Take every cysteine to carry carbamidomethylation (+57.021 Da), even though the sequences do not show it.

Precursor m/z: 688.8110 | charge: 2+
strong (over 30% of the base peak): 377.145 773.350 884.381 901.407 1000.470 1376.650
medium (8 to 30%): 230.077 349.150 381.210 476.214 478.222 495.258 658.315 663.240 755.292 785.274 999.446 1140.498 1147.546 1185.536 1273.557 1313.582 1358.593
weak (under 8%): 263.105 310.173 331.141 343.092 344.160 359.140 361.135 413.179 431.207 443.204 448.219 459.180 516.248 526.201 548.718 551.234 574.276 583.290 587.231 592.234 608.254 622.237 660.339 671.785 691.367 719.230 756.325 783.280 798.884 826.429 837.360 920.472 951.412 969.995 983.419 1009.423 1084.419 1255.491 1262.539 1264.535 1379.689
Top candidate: NDFVQDYNAYK - high
Modified residues: none | Calculated mass: 1375.6044 Da | Share of listed intensity explained: 60% | Bond coverage: 8 of 10 | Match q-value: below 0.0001 | Taxon: Flavobacterium johnsoniae | Stretches of unproven order: N1-D2, Y10-K11
Ions assigned:
y2	310.173
y3	381.210
y4	495.258
y5	658.315
y6	773.350
y7	901.407
y8	1000.470
y9	1147.546
y9++	574.276
b2	230.077
b3	377.145
b4	476.214
y4-NH3	478.222
y6-NH3	756.325
y7-NH3	884.381
b3-H2O	359.140
b4-NH3	459.180
a3	349.150
a4	448.219
internal-DF	263.105

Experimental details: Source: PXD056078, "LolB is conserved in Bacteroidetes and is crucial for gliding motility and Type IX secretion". The sample analysed here came from Flavobacterium johnsoniae. Cleavage enzyme: trypsin. Instrument of acquisition: timsTOF Pro.